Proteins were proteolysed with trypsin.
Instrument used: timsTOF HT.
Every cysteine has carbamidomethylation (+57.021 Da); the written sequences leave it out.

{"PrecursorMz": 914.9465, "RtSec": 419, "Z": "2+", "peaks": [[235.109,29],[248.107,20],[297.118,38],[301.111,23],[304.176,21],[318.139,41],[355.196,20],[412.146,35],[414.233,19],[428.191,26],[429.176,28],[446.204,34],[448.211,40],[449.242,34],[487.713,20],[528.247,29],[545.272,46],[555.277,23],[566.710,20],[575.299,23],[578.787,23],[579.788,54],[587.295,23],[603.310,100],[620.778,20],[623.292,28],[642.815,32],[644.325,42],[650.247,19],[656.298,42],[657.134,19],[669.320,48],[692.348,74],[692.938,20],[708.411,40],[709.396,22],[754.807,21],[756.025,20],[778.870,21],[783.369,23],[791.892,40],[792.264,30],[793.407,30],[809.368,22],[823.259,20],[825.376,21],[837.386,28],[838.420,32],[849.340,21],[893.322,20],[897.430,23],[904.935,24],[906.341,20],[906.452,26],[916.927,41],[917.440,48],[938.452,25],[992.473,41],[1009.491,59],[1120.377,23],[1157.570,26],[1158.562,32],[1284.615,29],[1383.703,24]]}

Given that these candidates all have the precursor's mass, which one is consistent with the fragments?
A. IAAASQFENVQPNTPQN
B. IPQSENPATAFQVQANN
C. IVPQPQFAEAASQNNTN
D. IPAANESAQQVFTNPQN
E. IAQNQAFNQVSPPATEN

B = IPQSENPATAFQVQANN. Series b and y, matched ions: 2 for A, 10 for B, 0 for C, 0 for D and 0 for E.

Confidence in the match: almost certain
Interpreted peaks: {"318.139": "y3", "446.204": "y4", "545.272": "y5", "992.473": "y9", "555.277": "b5", "669.320": "b6", "938.452": "b9", "1009.491": "b10", "1284.615": "b12", "1383.703": "b13", "301.111": "y3-NH3", "428.191": "y4-H2O", "429.176": "y4-NH3", "528.247": "y5-NH3", "656.298": "y6-NH3"}